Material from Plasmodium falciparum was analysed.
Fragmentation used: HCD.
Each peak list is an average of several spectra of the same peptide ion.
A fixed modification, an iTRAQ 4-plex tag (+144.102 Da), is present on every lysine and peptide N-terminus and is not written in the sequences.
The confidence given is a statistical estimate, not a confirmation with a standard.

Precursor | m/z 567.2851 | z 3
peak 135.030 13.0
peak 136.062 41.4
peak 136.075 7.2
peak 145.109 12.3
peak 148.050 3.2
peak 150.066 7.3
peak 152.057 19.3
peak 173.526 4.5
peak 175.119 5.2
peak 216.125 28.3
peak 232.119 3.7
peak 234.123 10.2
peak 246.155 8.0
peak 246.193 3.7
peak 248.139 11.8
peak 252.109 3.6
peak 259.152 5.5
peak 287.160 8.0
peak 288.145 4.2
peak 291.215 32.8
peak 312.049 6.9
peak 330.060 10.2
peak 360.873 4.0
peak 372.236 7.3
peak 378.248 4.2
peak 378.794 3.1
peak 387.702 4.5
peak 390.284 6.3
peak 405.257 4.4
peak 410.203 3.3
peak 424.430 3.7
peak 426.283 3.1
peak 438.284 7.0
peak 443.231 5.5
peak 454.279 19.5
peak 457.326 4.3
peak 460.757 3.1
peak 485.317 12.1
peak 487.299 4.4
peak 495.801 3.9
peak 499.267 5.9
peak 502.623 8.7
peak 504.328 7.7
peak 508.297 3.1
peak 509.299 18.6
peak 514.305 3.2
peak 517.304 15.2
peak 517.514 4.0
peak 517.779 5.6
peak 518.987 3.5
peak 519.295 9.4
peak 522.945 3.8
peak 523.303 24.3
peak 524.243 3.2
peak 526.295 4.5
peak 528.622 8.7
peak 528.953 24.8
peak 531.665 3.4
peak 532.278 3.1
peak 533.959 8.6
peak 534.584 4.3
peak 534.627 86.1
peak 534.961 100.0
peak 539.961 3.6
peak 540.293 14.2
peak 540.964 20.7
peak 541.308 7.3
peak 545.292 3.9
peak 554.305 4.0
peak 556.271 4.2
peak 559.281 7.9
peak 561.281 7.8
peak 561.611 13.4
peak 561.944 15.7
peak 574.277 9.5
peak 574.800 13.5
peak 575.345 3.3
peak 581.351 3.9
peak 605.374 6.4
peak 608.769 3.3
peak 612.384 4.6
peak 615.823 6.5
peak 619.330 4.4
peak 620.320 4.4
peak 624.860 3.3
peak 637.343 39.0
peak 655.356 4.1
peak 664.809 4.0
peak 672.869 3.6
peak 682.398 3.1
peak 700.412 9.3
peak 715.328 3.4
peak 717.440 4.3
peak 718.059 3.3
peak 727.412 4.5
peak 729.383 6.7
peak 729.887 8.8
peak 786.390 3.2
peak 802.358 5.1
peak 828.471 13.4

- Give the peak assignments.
  291.215 -> y1 +K, 454.279 -> y2 +Y, 664.809 -> y9²⁺, 259.152 -> b1 +N, 372.236 -> b2 +I, 485.317 -> b3 +I, 700.412 -> b5 +TN, 828.471 -> b6 +Q, 540.293 -> b8²⁺ +HN, 523.303 -> y3-H3PO4, 637.343 -> y4-H3PO4, 387.702 -> y5-H3PO4²⁺, 559.281 -> y8-H3PO4²⁺, 615.823 -> y9-H3PO4²⁺, 682.398 -> b5-H2O, 574.800 -> b9-H3PO4²⁺, 457.326 -> a3, 534.627 -> precursor-H3PO4³⁺, 561.281 -> precursor-H2O³⁺, 561.611 -> precursor-NH3³⁺, 136.075 -> imm Y, 145.109 -> cleaved tag, 534.961 -> precursor-H3PO4³⁺ M+1, 561.944 -> precursor-NH3³⁺ M+1

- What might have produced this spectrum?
  NIITNQHNS[Phospho]YK
Chance of being right: 0.99
Close rivals: n/a

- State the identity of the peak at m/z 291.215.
  The signal at m/z 291.215 is annotated y1: the last residue (K), charge 1+.

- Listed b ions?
  b1, b2, b3, b5, b6 and b8.